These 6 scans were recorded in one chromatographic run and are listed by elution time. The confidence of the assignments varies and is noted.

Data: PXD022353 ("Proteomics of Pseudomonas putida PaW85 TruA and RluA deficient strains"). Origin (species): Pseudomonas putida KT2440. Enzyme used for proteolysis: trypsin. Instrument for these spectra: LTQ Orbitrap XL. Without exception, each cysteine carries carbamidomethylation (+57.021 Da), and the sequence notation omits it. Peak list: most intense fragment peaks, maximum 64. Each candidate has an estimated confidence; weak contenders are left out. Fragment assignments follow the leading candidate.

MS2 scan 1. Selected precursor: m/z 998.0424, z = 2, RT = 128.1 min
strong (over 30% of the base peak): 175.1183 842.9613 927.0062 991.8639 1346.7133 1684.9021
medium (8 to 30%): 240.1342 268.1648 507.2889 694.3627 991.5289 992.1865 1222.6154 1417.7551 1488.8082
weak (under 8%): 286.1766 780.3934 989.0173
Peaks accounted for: y1 175.1183 | b3 240.1342 | APV internal 268.1648 | b6 507.2889 | y6 694.3627 | y16++ 842.9613 | y18++ 927.0062 | y12 1346.7133 | y13 1417.7551 | y14 1488.8082 | y16 1684.9021
Candidate sequences:
1) AAPAPVAAPVEQAKPGFFAR	fairly confident, 90%
Mass error: -1.8 ppm
Precursor neutral mass: 1994.070 Da
Order not shown by the fragments: P5-V6, P9-K14, P15-A19

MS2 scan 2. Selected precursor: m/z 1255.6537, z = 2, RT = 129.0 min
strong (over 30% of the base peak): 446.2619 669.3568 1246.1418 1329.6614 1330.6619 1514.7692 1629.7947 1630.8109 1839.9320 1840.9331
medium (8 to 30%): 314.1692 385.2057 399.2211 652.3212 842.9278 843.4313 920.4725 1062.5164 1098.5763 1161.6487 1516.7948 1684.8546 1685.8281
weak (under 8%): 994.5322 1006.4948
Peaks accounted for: b3 314.1692 | b4 385.2057 | y4 446.2619 | b7-NH3 652.3212 | b7 669.3568 | b10 994.5322 | y20++ 1006.4948 | y22++ 1098.5763 | b12-H2O 1161.6487 | prec-H2O++ 1246.1418 | y13 1330.6619 | y16 1630.8109 | y18 1840.9331
Candidate sequences:
1) VVDALGNPIDGKGPLGNTETDAVEK with an M+1 precursor	tentative, 50%
2) VVDALGNPIDGKGPLATTETDAVEK	doubtful, 35%
Precursor neutral mass: 2509.293 Da (M+1 peak)

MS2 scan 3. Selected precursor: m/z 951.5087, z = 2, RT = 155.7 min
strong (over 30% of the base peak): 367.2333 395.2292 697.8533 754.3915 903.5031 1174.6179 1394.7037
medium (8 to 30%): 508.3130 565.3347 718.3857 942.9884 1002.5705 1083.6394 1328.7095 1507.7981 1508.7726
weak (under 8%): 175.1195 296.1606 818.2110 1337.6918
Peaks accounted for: y1 175.1195 | b3 296.1606 | a4 367.2333 | b4 395.2292 | b5 508.3130 | b6 565.3347 | y14++ 697.8533 | y7 718.3857 | y15++ 754.3915 | y9 903.5031 | prec-NH3++ 942.9884 | y10 1002.5705 | y12 1174.6179 | y13 1337.6918 | y14 1394.7037 | y15 1507.7981
Candidate sequences:
1) (-17.03)-QALVIGYGDVGKGSAQSLR	confident, 99%
Mass error: +1.1 ppm
Precursor neutral mass: 1901.003 Da
Order not shown by the fragments: Q1-L3, G8-D9, G11-K12, G13-L18

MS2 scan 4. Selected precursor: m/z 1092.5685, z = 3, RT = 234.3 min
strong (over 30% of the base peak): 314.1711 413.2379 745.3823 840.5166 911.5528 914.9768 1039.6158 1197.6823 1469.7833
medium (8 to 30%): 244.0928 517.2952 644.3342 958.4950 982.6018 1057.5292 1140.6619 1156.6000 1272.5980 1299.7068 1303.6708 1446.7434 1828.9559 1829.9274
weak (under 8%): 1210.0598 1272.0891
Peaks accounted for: b3 314.1711 | b4 413.2379 | y5 517.2952 | y8 840.5166 | y9 911.5528 | y10 982.6018 | y11 1039.6158 | b10 1057.5292 | y12 1140.6619 | b11 1156.6000 | y13 1197.6823 | b12 1303.6708 | y17 1469.7833
Candidate sequences:
1) IAEVLQGTNMVFITTGMGGGTGTGAAPIIAEVAK	fairly confident, 90%
Mass error: -3.2 ppm
Precursor neutral mass: 3274.684 Da
Order not shown by the fragments: I1-E3, L5-M10, I13-M17, G18-T21, P27-I29, A30-K34
Probable second peptide in the scan: DAGLPEGVFEVLNVTPDGVTR, 2+, precursor 1093.06. Ions: b3 244.0928 | y6 644.3342 | y7 745.3823 | y9 958.4950

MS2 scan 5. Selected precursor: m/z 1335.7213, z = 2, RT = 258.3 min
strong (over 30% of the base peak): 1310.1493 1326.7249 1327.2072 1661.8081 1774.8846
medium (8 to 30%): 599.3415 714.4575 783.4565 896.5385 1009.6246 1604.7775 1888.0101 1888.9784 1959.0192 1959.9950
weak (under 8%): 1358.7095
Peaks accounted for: b5 599.3415 | y6 714.4575 | b7 783.4565 | b8 896.5385 | b9 1009.6246 | prec-H2O++ 1326.7249 | prec-NH3++ 1327.2072 | y12 1358.7095 | y14 1604.7775 | y15 1661.8081 | y16 1774.8846 | y18 1959.0192
Candidate sequences:
1) ELKDIIAILGMDELSEADKQLVAR	fairly confident, 90%
Mass error: -1.1 ppm
Precursor neutral mass: 2669.428 Da
Order not shown by the fragments: E1-I5, M11-D12, E13-D18, K19-R24

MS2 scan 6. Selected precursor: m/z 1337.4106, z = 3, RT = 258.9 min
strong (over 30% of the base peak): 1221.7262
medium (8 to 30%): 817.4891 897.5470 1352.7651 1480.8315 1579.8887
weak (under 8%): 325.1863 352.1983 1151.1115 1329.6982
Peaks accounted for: PVQ internal 325.1863 | b3 352.1983 | b8 817.4891 | y9 897.5470 | b23-NH3++ 1151.1115 | y13 1221.7262 | y14 1352.7651 | y15 1480.8315 | y16 1579.8887
Candidate sequences:
1) THLPVLGVPVQSSMLSGVDSLLSIVQMPAGVPVATLAIGR	tentative, 60%
Precursor neutral mass: 4009.210 Da